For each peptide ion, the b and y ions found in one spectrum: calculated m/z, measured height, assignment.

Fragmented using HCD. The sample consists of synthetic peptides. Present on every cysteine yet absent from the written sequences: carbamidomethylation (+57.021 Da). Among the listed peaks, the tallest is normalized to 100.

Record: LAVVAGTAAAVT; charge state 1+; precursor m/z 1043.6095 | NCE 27
[185.128, 2] [b2],
[284.197, 15] [b3],
[383.265, 12] [b4],
[454.302, 25] [b5],
[511.324, 9] [b6],
[533.293, 2] [y6],
[590.314, 4] [y7],
[612.372, 23] [b7],
[661.352, 6] [y8],
[683.409, 46] [b8],
[754.446, 85] [b9],
[760.420, 2] [y9],
[825.483, 100] [b10],
[924.551, 22] [b11]

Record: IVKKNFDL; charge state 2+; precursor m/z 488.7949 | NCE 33
[132.102, 12] [y1],
[213.160, 19] [b2],
[247.129, 12] [y2],
[382.719, 12] [y6²⁺],
[394.197, 2] [y3],
[423.248, 18] [b7²⁺],
[432.253, 46] [y7²⁺],
[469.350, 2] [b4],
[508.240, 3] [y4],
[583.393, 3] [b5],
[636.335, 33] [y5],
[730.461, 4] [b6],
[764.430, 100] [y6],
[845.488, 9] [b7],
[863.499, 39] [y7]

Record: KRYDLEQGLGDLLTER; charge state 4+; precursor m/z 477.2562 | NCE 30
[175.119, 14] [y1],
[203.108, 4] [y3²⁺],
[259.650, 4] [y4²⁺],
[282.150, 1] [b4²⁺],
[304.162, 11] [y2],
[316.192, 2] [y5²⁺],
[405.209, 94] [y3],
[467.243, 4] [b7²⁺],
[495.754, 19] [b8²⁺],
[501.272, 3] [b13³⁺],
[518.293, 41] [y4],
[552.296, 16] [b9²⁺],
[563.294, 3] [b4],
[580.807, 7] [b10²⁺],
[631.377, 8] [y5],
[638.320, 100] [b11²⁺],
[672.362, 3] [y12²⁺],
[676.378, 2] [b5],
[694.862, 23] [b12²⁺],
[746.404, 2] [y6],
[803.426, 4] [y7],
[805.420, 5] [b6],
[933.479, 3] [b7],
[990.500, 2] [b8],
[1275.633, 3] [b11]

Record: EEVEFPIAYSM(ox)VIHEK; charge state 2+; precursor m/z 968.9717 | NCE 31
[147.113, 3] [y1],
[259.092, 46] [b2],
[276.155, 4] [y2],
[358.161, 24] [b3],
[413.214, 18] [y3],
[487.203, 33] [b4],
[526.298, 14] [y4],
[547.271, 3] [y9²⁺],
[625.367, 7] [y5],
[634.272, 8] [b5],
[652.339, 23] [y11²⁺],
[725.874, 15] [y12²⁺],
[731.325, 3] [b6],
[772.402, 4] [y6],
[839.929, 4] [y14²⁺],
[859.434, 16] [y7],
[915.446, 2] [b8],
[1022.498, 21] [y8],
[1093.535, 34] [y9],
[1206.619, 9] [y10],
[1303.672, 100] [y11],
[1450.740, 11] [y12],
[1579.782, 8] [y13]

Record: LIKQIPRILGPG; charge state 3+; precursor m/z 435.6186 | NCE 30
[173.092, 100] [y2],
[227.175, 23] [b2],
[230.114, 25] [y3],
[355.270, 3] [b3],
[425.287, 47] [b7²⁺],
[481.829, 24] [b8²⁺],
[483.329, 19] [b4],
[538.371, 15] [b9²⁺],
[539.840, 2] [y10²⁺],
[566.882, 83] [b10²⁺],
[596.413, 8] [b5],
[612.383, 4] [y6],
[693.466, 3] [b6],
[709.436, 21] [y7],
[849.567, 9] [b7],
[950.578, 2] [y9],
[962.651, 3] [b8]

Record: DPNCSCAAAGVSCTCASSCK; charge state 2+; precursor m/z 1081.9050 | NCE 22
[147.113, 2] [y1],
[213.087, 2] [b2],
[307.143, 6] [y2],
[327.130, 3] [b3],
[394.175, 9] [y3],
[481.208, 16] [y4],
[487.161, 11] [b4],
[552.245, 8] [y5],
[574.193, 11] [b5],
[712.275, 11] [y6],
[734.223, 12] [b6],
[805.260, 27] [b7],
[813.323, 13] [y7],
[876.297, 51] [b8],
[918.844, 12] [y17²⁺],
[947.335, 58] [b9],
[973.354, 17] [y8],
[975.865, 38] [y18²⁺],
[1004.356, 16] [b10],
[1024.392, 24] [y19²⁺],
[1060.386, 100] [y9],
[1103.424, 59] [b11],
[1159.454, 18] [y10],
[1190.457, 8] [b12],
[1216.475, 92] [y11],
[1287.513, 70] [y12],
[1358.550, 44] [y13],
[1429.587, 21] [y14],
[1451.535, 7] [b14],
[1589.618, 15] [y15],
[1611.565, 3] [b15],
[1676.650, 17] [y16],
[1769.635, 5] [b17],
[1836.680, 6] [y17]